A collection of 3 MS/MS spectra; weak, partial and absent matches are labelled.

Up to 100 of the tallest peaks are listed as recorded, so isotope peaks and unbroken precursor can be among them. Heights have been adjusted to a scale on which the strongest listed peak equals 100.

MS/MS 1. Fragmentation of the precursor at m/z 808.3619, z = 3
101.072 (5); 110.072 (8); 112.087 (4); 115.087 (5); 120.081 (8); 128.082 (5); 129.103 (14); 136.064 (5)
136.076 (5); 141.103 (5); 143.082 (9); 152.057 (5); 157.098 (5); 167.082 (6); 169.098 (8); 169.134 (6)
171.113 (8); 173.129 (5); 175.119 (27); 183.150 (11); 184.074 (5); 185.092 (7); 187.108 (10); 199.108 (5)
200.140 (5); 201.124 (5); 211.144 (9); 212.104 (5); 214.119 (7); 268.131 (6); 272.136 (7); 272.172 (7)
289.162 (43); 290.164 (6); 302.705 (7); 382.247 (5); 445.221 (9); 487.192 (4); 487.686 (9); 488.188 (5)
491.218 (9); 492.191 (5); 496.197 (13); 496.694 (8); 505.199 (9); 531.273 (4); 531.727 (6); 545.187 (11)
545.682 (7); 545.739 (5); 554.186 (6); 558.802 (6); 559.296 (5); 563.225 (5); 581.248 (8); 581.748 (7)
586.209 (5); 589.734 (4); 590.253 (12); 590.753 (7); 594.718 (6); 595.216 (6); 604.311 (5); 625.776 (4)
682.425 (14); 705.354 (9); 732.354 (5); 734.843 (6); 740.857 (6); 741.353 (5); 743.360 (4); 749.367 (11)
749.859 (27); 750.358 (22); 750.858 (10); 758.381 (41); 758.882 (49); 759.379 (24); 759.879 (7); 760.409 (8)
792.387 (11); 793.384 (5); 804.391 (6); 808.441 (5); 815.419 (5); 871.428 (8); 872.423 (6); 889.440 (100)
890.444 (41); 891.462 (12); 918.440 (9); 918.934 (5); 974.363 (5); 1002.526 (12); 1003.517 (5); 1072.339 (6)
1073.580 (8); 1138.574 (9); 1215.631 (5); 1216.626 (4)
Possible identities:
1) QHQDAS(ph)GSDTVAAALPSTLSDNR as its M+2 isotope (confidence 50%)
2) QHQDASGSDT(ph)VAAALPSTLSDNR as its M+2 isotope (confidence 25%)
3) QHQDASGS(ph)DTVAAALPSTLSDNR as its M+2 isotope (confidence 25%)
The peaks do not settle the modification site.
Protein: Cell division control protein 3 (NCU08297, V5IMG4); Residues: 32-54; Species: Neurospora crassa
Peak annotations, taking the likeliest candidate:
a1: 101.072
imm H: 110.072
imm R-NH3: 112.087
y1: 175.119
internal AAA: 214.119
y2-NH3: 272.136
y2: 289.162
y2 M+1: 290.164
y8(2+): 445.221
y4: 491.218
b4-NH3: 492.191
b10-H3PO4(2+): 505.199
b10-H2O(2+): 545.187
b10-NH3(2+): 545.682
b10(2+): 554.186
b5-NH3: 563.225
b12-H3PO4(2+): 590.253
b12-H3PO4(2+) M+1: 590.753
b11-H2O(2+): 594.718
b11-NH3(2+): 595.216
y5: 604.311
b13-H3PO4(2+): 625.776
y6: 705.354
y7: 792.387
y7 M+1: 793.384
y8-H2O: 871.428
y8: 889.440
y8 M+1: 890.444
y9: 1002.526
y10: 1073.580
y12: 1215.631
y12 M+1: 1216.626

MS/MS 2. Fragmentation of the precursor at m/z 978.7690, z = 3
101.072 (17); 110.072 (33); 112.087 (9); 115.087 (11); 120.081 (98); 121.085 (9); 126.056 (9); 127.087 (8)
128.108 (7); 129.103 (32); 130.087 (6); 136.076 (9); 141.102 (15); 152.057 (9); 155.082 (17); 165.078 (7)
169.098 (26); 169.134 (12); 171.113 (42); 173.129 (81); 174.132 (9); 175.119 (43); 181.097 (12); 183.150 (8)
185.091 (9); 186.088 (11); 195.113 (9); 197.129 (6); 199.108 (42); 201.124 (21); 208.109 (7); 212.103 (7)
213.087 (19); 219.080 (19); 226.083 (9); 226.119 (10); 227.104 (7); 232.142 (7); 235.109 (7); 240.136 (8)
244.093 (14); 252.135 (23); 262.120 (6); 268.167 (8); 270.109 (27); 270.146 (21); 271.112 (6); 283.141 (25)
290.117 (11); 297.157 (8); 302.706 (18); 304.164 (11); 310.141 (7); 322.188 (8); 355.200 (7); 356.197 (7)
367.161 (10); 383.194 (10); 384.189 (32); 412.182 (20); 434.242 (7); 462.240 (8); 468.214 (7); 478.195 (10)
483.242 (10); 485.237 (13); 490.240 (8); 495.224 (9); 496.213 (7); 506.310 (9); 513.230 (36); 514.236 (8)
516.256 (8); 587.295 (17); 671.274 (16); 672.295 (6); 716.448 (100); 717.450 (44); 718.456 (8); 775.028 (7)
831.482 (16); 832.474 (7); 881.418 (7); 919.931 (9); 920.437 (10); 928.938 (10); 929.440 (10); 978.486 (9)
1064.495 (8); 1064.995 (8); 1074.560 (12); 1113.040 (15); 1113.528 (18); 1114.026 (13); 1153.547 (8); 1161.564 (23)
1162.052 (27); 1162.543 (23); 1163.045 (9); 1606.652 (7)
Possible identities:
1) TPANEPPPSHAPEHNS(ph)DQDDPLALFR as its M+2 isotope (confidence 99%)
Theoretical neutral mass: 2931.2825 Da; Protein: Rad60/SUMO-like domain-containing protein (NCU07957, Q7S928); Residues: 23-48; Species: Neurospora crassa
Peak annotations:
imm Q: 101.072
imm H: 110.072
imm R-NH3: 112.087
imm F: 120.081
imm F M+1: 121.085
internal PA-CO: 141.102
internal PA: 169.098
a2: 171.113
y1: 175.119
b2-H2O: 181.097
internal PS: 185.091
internal AN: 186.088
internal PP: 195.113
b2: 199.108
internal DP: 213.087
internal NE-H2O: 226.083
internal EP: 227.104
internal NE: 244.093
b3-H2O: 252.135
b3: 270.146
internal PAN: 283.141
y2: 322.188
b4-NH3: 367.161
b4: 384.189
internal PANE: 412.182
a5: 485.237
internal PPSHA: 490.240
b5-H2O: 495.224
y4: 506.310
b5: 513.230
b5 M+1: 514.236
internal PPPSH: 516.256
internal PPPSHA: 587.295
y6: 716.448
y6 M+1: 717.450
y6 M+2: 718.456
y7: 831.482
y19-H3PO4(2+): 1064.495
y19-H3PO4(2+) M+1: 1064.995
y9: 1074.560

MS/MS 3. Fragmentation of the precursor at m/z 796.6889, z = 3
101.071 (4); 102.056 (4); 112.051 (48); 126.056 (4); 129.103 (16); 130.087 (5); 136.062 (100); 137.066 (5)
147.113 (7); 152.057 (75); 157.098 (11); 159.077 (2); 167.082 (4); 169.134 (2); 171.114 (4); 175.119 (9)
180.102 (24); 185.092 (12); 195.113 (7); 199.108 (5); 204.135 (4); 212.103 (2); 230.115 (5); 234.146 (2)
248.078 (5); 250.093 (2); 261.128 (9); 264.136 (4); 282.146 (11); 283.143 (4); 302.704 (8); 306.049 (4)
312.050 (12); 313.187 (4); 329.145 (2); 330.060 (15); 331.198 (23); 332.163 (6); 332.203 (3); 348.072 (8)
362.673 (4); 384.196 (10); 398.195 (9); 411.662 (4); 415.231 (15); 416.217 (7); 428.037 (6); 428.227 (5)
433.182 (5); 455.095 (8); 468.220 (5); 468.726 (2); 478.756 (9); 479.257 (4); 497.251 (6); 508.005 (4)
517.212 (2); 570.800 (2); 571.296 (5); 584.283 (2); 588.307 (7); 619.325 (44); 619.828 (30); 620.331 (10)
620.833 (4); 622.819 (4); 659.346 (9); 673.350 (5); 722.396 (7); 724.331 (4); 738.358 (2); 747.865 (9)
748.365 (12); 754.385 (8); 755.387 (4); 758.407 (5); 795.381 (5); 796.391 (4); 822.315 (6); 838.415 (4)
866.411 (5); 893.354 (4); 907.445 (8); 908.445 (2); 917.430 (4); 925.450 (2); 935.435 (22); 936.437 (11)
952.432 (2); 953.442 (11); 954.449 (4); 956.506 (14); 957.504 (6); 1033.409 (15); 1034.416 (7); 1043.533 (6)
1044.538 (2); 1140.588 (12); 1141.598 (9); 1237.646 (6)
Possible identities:
1) ARAES(ph)SAS(ph)AASPPSPTVAQEPSK as its M+2 isotope (confidence 55%)
2) ARAESS(ph)AS(ph)AASPPSPTVAQEPSK as its M+2 isotope (confidence 35%)
3) ARAES(ph)S(ph)ASAASPPSPTVAQEPSK as its M+2 isotope (confidence 5%)
The peaks do not settle the modification site.
Protein: Vacuolar membrane protease (9G6.250, Q1K7M0); Residues: 615-637; Species: Neurospora crassa
Peak annotations, taking the likeliest candidate:
imm Q: 101.071
imm E: 102.056
y1-H2O: 129.103
y1-NH3: 130.087
y1: 147.113
y3-H2O(2+): 157.098
internal AAS-H2O: 212.103
internal AAS: 230.115
y2: 234.146
internal SPP-H2O: 264.136
internal SPP: 282.146
y3-H2O: 313.187
internal AQE: 329.145
y3: 331.198
y3 M+1: 332.203
b8-H3PO4(2+): 411.662
b4: 428.227
y9(2+): 478.756
y9(2+) M+1: 479.257
b5-H3PO4: 497.251
y11(2+): 570.800
b6-H3PO4: 584.283
y5: 588.307
y12(2+): 619.325
y12(2+) M+1: 619.828
y12(2+) M+2: 620.331
y12(2+) M+3: 620.833
y6: 659.346
y7: 758.407
b8-H3PO4: 822.315
b9-H3PO4: 893.354
y9: 956.506
y9 M+1: 957.504
y10: 1043.533
y10 M+1: 1044.538
y11: 1140.588
y11 M+1: 1141.598
y12: 1237.646

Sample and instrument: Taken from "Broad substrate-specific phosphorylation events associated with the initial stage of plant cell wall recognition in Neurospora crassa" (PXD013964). Organism of origin: Neurospora crassa. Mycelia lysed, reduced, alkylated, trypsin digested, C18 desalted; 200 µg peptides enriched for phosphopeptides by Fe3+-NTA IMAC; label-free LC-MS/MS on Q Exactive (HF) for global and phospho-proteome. Conditions of this sample: strain: FGSC 2489; genotype: wild type; medium: Vogel's salts, pre-grown on 2% sucrose; treatment: cellobiose; dose: 0.5%; time: 2 minute; extract: IMAC phosphopeptide enrichment. The protease here was trypsin.